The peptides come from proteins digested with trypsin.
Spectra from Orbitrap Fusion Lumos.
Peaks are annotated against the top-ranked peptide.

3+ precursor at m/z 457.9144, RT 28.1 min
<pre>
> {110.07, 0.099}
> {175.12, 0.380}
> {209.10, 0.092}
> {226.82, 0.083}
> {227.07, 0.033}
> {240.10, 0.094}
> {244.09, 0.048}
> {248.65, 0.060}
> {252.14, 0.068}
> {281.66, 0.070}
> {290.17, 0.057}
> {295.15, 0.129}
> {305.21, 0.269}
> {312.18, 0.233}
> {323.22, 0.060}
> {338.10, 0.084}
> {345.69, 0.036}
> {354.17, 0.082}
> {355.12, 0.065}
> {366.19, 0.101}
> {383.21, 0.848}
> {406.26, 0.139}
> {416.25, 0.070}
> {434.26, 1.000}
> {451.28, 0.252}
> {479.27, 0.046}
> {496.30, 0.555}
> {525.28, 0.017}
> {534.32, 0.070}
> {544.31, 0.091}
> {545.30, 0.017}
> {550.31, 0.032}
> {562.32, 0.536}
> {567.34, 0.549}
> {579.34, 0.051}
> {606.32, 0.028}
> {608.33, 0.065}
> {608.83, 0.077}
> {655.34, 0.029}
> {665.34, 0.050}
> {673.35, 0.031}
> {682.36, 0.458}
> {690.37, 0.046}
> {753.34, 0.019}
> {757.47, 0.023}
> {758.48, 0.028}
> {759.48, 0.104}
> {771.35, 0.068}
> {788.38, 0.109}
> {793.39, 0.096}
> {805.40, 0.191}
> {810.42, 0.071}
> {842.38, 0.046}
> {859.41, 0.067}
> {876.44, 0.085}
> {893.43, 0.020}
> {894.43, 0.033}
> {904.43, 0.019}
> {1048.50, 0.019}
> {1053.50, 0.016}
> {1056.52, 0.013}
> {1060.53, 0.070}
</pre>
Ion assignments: 175.12 y1 +R, 312.18 y2 +H, 383.21 y3 +A, 496.30 y4 +L, 248.65 y4²⁺, 567.34 y5 +A, 682.36 y6 +D, 810.42 y7 +Q, 434.26 b1 +[+304.2071]-E, 562.32 b2 +Q, 690.37 b3 +Q, 805.40 b4 +D, 876.44 b5 +A, 295.15 y2-NH3, 366.19 y3-NH3, 479.27 y4-NH3, 550.31 y5-NH3, 665.34 y6-NH3, 793.39 y7-NH3, 544.31 b2-H2O, 673.35 b3-NH3, 788.38 b4-NH3, 859.41 b5-NH3, 406.26 a1, 534.32 a2, 209.10 int(AH), 244.09 int(QD), 110.07 immonium H, 305.21 intact tag
First choice: [+304.2071]-EQQDALAHR
Posterior probability: 99%
Modified residues: a TMTpro tag on the N-terminus
Formula: C51[13C]7H95N17[15N]2O19
Precursor mass error: -1.0 ppm
Bond coverage: 8 of 8
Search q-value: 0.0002
Observed mass: 1370.721 Da
Stretches of unproven order: none